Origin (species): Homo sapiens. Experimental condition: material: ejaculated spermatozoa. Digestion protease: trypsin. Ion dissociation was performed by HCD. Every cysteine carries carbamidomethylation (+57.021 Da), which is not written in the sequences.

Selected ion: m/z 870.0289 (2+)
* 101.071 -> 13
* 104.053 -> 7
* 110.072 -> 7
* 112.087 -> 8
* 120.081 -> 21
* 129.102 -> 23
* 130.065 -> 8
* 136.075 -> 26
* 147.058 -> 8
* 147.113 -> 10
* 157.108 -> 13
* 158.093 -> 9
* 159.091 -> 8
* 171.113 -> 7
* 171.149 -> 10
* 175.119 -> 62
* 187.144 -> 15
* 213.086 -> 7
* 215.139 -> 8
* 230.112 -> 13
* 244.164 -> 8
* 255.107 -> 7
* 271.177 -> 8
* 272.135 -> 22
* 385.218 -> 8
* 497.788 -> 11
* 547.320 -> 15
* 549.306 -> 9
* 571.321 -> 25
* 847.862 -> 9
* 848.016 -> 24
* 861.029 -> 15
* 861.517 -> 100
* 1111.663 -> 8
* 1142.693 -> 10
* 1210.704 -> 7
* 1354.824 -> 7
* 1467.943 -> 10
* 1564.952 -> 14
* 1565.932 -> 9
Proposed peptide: RDIVLTNVTVVQLLR
Posterior probability: 90%
Chemical formula: C77H139N23O22
Share of listed intensity explained: 62%
Source protein: Glyceraldehyde-3-phosphate dehydrogenase, testis-specific (GAPDHS, O14556)
Protein positions: 4-18
Taxon: Homo sapiens
Residues whose order the peaks leave open: R1-D2, V4-L5, T6-V10, Q12-L14
Explained peaks: 101.071 = Imm-Q, 112.087 = Imm-R-NH3, 157.108 = y1-H2O, 158.093 = y1-NH3, 175.119 = y1, 187.144 = int. LT-CO, 215.139 = int. LT, 255.107 = b2-NH3, 271.177 = y2-NH3, 272.135 = b2, 385.218 = b3, 497.788 = b9-H2O++, 547.320 = b10-H2O++, 861.029 = precursor-H2O++, 861.517 = precursor-NH3++, 1111.663 = b10, 1142.693 = y10, 1210.704 = b11, 1354.824 = y12, 1467.943 = y13, 1564.952 = b14, 1565.932 = y14-NH3